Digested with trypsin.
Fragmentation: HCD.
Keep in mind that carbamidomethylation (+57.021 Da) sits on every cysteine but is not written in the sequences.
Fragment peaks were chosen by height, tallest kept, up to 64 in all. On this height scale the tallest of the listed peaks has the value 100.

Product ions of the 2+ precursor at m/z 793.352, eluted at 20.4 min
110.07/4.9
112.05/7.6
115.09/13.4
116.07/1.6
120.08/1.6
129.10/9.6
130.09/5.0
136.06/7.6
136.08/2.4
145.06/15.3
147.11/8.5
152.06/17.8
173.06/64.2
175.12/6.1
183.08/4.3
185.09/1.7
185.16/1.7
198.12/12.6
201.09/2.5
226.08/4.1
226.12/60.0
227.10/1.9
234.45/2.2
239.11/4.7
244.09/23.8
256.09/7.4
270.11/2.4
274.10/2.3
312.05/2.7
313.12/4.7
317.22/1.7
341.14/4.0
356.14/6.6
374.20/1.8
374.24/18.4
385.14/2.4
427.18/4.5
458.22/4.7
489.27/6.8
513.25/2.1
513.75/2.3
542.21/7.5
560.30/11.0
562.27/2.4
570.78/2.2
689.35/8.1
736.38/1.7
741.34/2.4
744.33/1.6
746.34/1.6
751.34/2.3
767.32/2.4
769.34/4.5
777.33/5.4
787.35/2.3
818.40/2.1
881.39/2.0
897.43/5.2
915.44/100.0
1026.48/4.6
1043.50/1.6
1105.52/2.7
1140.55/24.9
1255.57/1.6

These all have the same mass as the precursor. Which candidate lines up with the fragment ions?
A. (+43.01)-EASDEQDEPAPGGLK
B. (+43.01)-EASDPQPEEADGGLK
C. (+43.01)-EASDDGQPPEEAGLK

B, (+43.01)-EASDPQPEEADGGLK.

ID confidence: 99%
Fragment assignments: {"y(1)-H2O": 129.10, "y(1)-NH3": 130.09, "a(1)": 145.06, "y(1)": 147.11, "b(1)": 173.06, "int. EA-H2O": 183.08, "int. PQ-CO": 198.12, "int. EA": 201.09, "b(2)-H2O": 226.08, "int. PQ": 226.12, "int. PE": 227.10, "b(2)": 244.09, "int. ASD-H2O": 256.09, "int. ASD": 274.10, "b(3)-H2O": 313.12, "y(3)": 317.22, "int. DPQ": 341.14, "int. PEE": 356.14, "y(4)": 374.24, "int. PEEA": 427.18, "y(9)(2+)": 458.22, "y(5)": 489.27, "y(10)-H2O(2+)": 513.25, "int. PEEAD": 542.21, "y(6)": 560.30, "y(11)-NH3(2+)": 562.27, "y(11)(2+)": 570.78, "y(7)": 689.35, "y(8)": 818.40, "y(9)-H2O": 897.43, "y(9)": 915.44, "y(10)-NH3": 1026.48, "y(10)": 1043.50, "y(11)": 1140.55, "y(12)": 1255.57}